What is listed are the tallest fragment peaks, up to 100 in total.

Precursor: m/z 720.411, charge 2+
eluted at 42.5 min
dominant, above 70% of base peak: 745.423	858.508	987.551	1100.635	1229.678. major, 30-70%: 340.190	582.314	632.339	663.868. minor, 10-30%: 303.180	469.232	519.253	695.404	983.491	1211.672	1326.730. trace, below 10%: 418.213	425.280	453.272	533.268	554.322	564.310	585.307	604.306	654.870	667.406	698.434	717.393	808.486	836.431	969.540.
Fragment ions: 303.180 y3; 519.253 y5; 632.339 y6; 745.423 y7; 858.508 y8; 987.551 y9; 1100.635 y10; 1229.678 y11; 1326.730 y12; 663.868 y12^2; 340.190 b3; 453.272 b4; 582.314 b5; 695.404 b6; 808.486 b7; 969.540 y9-H2O; 1211.672 y11-H2O; 654.870 y12-H2O^2; 564.310 b5-H2O; 425.280 a4; 554.322 a5; 667.406 a6; 469.232 int PELE
Best hit: LPELEILLTDGAR, almost certain
Molecular formula: C64H110N16O21
Monoisotopic mass: 1438.8031 Da
Order not fixed by the main ion series: T9-D10, G11-R13

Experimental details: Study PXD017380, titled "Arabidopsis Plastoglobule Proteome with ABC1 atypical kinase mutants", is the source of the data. The sample is from Arabidopsis thaliana. Sample details: strain: Col-0; time: 2.5 weeks growth; medium: soil, 16 hour photoperiod. Enzymatic digestion was performed using trypsin. Spectrometer: Q Exactive.